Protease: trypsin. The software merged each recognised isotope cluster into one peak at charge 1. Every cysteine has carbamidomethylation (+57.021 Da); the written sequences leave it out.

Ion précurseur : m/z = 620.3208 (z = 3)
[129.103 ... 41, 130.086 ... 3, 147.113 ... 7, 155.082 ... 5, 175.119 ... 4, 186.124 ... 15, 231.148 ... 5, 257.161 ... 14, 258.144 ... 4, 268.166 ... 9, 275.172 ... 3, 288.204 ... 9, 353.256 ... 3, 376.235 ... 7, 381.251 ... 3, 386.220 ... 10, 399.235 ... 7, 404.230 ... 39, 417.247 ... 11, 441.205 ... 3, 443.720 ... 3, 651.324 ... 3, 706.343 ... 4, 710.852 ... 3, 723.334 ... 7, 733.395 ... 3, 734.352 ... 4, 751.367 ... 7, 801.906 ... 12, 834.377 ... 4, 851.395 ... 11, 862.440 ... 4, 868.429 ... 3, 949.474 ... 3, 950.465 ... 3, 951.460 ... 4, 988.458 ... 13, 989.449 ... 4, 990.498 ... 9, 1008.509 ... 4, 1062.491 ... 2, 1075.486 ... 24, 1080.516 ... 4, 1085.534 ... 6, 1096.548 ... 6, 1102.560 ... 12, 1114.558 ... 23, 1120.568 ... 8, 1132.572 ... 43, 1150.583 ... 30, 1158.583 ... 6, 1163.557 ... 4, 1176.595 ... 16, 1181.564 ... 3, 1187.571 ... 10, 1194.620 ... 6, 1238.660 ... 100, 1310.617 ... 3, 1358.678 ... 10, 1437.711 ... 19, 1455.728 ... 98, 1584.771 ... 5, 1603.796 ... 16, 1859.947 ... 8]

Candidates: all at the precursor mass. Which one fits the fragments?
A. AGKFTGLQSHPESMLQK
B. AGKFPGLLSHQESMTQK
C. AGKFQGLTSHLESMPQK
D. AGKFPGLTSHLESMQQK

AGKFPGLLSHQESMTQK, choice B. Ion matches (b and y): 7 for A, 13 for B, 7 for C and 10 for D.

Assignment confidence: 99%
Marked peaks: y1+ 147.113; y2+ 275.172; y6+ 723.334; y7+ 851.395; y8+ 988.458; y9+ 1075.486; y11++ 651.324; y12+ 1358.678; y13+ 1455.728; y14++ 801.906; b3+ 257.161; b4+ 404.230; b15+ 1584.771; y1-H2O+ 129.103; y1-NH3+ 130.086; y2-NH3+ 258.144; y13-H2O+ 1437.711; b4-H2O+ 386.220; a4+ 376.235; PGL internal 268.166; PGLL internal 381.251